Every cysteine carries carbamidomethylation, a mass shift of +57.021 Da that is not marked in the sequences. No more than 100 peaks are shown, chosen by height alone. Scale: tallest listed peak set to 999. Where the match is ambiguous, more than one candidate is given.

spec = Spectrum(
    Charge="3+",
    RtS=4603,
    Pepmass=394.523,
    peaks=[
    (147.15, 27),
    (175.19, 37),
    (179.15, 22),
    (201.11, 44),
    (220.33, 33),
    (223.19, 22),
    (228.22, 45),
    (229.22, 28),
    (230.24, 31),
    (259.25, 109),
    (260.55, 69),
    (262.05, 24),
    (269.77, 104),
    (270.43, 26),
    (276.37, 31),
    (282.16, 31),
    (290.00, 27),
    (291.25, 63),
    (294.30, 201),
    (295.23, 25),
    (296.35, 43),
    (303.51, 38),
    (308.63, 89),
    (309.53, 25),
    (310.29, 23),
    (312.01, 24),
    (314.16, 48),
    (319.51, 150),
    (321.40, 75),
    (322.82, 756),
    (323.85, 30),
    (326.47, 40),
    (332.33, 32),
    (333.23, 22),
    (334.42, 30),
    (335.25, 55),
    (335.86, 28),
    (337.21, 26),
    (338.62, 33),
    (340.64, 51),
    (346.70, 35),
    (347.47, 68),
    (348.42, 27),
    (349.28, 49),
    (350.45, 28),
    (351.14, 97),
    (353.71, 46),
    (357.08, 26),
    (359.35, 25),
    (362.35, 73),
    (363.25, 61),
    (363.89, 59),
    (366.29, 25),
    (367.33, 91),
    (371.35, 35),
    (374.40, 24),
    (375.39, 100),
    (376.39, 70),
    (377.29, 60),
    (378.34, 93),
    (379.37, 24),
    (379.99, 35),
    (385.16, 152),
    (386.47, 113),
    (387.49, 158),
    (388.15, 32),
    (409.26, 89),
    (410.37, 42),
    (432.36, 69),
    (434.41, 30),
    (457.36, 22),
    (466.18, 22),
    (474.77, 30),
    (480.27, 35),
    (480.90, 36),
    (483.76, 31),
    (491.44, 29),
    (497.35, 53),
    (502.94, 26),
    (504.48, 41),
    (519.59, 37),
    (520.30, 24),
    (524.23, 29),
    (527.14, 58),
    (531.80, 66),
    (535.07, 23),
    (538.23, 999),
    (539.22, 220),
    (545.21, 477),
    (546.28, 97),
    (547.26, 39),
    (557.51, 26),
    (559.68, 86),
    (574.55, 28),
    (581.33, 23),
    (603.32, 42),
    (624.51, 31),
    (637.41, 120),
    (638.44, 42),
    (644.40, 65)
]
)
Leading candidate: GMQDLVEDFK
Estimated probability: 99%
Modifications: none
Elemental formula: C51H80N12O18S
Monoisotopic mass: 1180.5434 Da
Share of listed intensity explained: 49%
Cleavages seen: 5 of 9
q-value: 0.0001
Protein match: Keratin, type II cytoskeletal 6A (KRT6A, P02538)
Residues: 241-250
Order taken from the database: G1-L5
Assigned peaks:
m/z 147.15: y(1)
m/z 269.77: y(4)(2+)
m/z 294.30: y(2)
m/z 319.51: y(5)(2+)
m/z 322.82: b(6)(2+)
m/z 378.34: b(7)-H2O(2+)
m/z 387.49: b(7)(2+)
m/z 409.26: y(3)
m/z 538.23: y(4)
m/z 539.22: y(4)+i
m/z 545.21: b(5)
m/z 546.28: b(5)+i
m/z 637.41: y(5)
m/z 638.44: y(5)+i
m/z 644.40: b(6)

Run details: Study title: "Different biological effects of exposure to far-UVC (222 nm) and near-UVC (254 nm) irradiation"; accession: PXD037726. The sample analysed here came from Homo sapiens. Recorded for this sample: strain: reconstructed human skin (full-thickness, in vitro); material: epidermis; treatment: unirradiated control; time: 0 hour. Digested with trypsin. Setup: LTQ Orbitrap Velos, CID. Fragment m/z values are accurate only to about 0.5.